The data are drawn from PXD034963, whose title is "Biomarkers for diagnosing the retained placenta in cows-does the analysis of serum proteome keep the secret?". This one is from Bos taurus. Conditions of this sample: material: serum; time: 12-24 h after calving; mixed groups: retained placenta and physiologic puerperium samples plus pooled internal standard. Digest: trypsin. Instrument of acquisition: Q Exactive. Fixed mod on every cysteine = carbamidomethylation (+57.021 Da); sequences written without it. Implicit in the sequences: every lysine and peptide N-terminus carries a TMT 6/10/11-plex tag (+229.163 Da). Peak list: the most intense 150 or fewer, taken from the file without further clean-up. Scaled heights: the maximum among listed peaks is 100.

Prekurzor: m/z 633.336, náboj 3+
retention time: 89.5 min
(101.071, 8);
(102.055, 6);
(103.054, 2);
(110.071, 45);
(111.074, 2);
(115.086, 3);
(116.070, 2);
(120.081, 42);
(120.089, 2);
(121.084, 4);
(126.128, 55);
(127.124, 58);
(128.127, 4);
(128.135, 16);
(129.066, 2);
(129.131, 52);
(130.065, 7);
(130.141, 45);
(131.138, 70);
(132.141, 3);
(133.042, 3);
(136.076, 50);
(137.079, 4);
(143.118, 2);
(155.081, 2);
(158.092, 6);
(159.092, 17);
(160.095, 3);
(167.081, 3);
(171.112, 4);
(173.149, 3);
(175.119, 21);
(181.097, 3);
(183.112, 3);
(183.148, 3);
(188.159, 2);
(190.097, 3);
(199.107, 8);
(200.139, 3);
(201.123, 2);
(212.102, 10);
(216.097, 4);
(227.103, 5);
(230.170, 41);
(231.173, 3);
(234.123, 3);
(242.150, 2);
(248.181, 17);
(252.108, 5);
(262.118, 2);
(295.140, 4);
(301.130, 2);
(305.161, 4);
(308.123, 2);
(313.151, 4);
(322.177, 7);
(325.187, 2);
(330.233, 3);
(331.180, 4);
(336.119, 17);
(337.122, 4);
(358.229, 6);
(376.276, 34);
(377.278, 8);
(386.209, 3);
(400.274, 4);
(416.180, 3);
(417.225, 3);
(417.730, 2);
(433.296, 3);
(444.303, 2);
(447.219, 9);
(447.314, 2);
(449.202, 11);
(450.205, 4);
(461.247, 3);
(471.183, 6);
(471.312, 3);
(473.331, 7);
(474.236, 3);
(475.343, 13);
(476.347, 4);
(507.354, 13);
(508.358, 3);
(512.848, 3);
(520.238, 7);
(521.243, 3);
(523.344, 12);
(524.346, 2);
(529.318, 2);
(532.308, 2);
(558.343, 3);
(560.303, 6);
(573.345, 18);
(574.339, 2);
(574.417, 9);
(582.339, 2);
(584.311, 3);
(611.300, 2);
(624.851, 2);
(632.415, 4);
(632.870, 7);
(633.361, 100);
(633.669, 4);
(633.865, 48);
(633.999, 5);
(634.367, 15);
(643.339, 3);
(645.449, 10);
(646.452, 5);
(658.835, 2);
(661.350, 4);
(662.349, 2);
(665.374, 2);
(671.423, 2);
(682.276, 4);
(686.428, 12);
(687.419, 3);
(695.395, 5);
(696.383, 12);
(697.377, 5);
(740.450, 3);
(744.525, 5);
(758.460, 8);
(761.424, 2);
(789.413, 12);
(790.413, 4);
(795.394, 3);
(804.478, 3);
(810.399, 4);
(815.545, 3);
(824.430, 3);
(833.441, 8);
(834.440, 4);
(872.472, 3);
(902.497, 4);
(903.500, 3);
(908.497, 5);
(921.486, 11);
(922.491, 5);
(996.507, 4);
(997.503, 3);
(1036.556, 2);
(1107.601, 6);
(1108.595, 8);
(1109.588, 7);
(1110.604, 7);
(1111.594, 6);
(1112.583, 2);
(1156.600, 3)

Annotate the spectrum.
633.36 [a4], 131.14 [reporter], 127.12 [reporter], 126.13 [reporter], 129.13 [reporter], 136.08 [imm. Y], 130.14 [reporter], 110.07 [imm. H], 120.08 [imm. F], 230.17 [tag ion], 175.12 [y1], 128.14 [reporter], 789.41 [b5], 696.38 [y5], 447.22 [b2], 101.07 [imm. Q], 833.44 [y6], 560.30 [b3], 158.09 [y1-NH3], 305.16 [y2-NH3], 996.51 [y7], 661.35 [b4], 902.50 [b6], 834.44 [y6 M+1], 121.08 [imm. F M+1], 790.41 [b5 M+1], 137.08 [imm. Y M+1], 128.13 [reporter], 997.50 [y7 M+1], 231.17 [tag ion M+1], 643.34 [b4-H2O], 133.04 [imm. C(cam)], 903.50 [b6 M+1], 417.23 [y6 2+], 132.14 [reporter M+1], 658.84 [b9 2+], 111.07 [imm. H M+1], 662.35 [b4 M+1], 417.73 [y6 2+ M+1], 582.34 [y4], 532.31 [a3]

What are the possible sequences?
GCLTQLYHNIFFR (0.99)

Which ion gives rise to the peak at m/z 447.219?
The ion b2 accounts for m/z 447.219: the first 2 residues (GC), charge 1+.

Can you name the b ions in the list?
b2, b3, b4, b5, b6 and b9.

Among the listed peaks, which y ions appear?
y1, y4, y5, y6 and y7.